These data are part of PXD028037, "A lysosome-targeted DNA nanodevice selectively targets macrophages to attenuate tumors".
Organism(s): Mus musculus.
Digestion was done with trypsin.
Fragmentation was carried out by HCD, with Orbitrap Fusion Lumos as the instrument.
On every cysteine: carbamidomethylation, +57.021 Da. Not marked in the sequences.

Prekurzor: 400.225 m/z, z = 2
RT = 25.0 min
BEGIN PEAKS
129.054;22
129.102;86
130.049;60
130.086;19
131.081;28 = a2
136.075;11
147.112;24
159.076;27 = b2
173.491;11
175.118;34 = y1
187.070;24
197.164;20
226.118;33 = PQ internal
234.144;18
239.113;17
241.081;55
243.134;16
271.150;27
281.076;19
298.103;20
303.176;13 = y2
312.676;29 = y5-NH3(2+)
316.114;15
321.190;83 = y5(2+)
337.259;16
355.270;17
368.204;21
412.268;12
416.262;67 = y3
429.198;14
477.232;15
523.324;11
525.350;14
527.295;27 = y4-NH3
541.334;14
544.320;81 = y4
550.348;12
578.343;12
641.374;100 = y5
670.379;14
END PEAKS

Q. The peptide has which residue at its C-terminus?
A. R, that is, arginine.

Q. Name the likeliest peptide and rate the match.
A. GTPQIQR (0.99)